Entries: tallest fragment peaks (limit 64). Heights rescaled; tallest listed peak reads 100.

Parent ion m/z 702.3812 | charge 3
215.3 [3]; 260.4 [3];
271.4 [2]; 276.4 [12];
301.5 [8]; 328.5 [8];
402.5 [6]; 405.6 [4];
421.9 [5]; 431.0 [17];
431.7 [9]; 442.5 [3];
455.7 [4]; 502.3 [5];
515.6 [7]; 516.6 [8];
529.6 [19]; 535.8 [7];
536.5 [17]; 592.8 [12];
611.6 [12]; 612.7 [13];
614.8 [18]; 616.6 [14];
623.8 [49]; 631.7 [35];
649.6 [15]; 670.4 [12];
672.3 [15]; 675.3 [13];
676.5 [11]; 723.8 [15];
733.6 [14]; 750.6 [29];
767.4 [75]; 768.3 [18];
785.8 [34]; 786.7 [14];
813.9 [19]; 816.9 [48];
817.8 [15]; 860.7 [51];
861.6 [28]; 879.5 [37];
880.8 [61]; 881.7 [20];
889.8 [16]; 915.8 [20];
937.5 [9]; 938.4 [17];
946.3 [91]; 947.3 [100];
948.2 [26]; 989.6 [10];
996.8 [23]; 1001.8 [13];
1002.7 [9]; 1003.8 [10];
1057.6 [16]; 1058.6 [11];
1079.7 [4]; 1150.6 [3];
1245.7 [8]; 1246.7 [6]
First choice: LTMQVSSLQKEPFTITPGK - 99%
Chemical formula: C94H157N23O29S | Intensity explained: 41% | Bonds covered: 10 of 18 | Protein match: Protein DEK (DEK, A0A8V0Y1P8) | Residues: 63-81 | Precursor neutral mass: 2104.122 Da
Marked peaks: 215.3 -> b2; 431.0 -> y8^2 or b8^2; 616.6 -> y6; 623.8 -> y11^2 or b11^2; 672.3 -> b12^2; 723.8 -> y13^2; 767.4 -> y14^2; 816.9 -> y15^2; 860.7 -> y8; 861.6 -> y8+i; 880.8 -> y16^2; 946.3 -> y17^2; 989.6 -> y9; 996.8 -> y18^2; 1245.7 -> y11 or b11

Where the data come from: This one is from Gallus gallus. Cleaved with trypsin. Data were collected on LTQ Orbitrap Velos. MS2 resolution: low (0.5 m/z tolerance).